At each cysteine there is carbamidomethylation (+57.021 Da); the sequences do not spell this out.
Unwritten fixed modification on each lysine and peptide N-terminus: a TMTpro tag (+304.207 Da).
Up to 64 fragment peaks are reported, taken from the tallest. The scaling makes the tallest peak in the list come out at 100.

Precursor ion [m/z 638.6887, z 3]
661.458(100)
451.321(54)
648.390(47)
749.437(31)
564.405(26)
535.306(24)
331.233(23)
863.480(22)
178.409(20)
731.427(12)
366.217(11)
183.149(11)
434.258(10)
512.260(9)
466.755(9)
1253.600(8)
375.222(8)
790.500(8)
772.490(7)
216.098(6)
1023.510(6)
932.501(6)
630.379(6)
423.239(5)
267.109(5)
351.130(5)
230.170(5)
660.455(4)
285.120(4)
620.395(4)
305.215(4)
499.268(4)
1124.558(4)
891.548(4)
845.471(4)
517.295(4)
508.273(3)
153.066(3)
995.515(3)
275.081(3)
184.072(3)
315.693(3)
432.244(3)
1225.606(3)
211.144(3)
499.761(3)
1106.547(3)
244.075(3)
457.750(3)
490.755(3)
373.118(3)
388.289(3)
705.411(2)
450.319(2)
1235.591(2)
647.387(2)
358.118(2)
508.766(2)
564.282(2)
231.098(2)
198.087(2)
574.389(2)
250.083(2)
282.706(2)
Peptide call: ETLTNCTEPLK
Est. probability: 99%
Cleavages seen: 10 of 10
Protein: Negative elongation factor B (NELFB, Q8WX92)
Protein's organism: Homo sapiens
Observed mass: 1913.044 Da
Annotated peaks: y1 at 451.321 | y2 at 564.405 | y2++ at 282.706 | y3 at 661.458 | y3++ at 331.233 | y4 at 790.500 | y5 at 891.548 | b1 at 434.258 | b2 at 535.306 | b3 at 648.390 | b4 at 749.437 | b5 at 863.480 | b6 at 1023.510 | b7 at 1124.558 | b8 at 1253.600 | y4-H2O at 772.490 | b2-H2O at 517.295 | b3-H2O at 630.379 | b4-H2O at 731.427 | b5-H2O at 845.471 | b7-H2O at 1106.547 | b8-H2O at 1235.591 | a3 at 620.395 | a6 at 995.515 | a8 at 1225.606 | int. PL-CO at 183.149 | int. TN-H2O at 198.087 | int. PL at 211.144 | int. TN at 216.098 | int. TE at 231.098 | int. NC at 275.081 | intact tag at 305.215

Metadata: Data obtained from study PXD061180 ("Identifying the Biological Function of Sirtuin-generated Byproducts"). The sample was prepared from Homo sapiens. Conditions of this sample: strain: HCT116; material: cell lysate; extract: soluble fraction after 48-58 °C heat gradient; multiplexed treatments: water control, O-acetyl-ADP-ribose, ADP-ribose, nicotinamide, NAD, AMP (1 mM each). The peptides come from proteins digested with trypsin. Fragmentation was carried out by HCD, with Orbitrap Fusion Lumos as the instrument.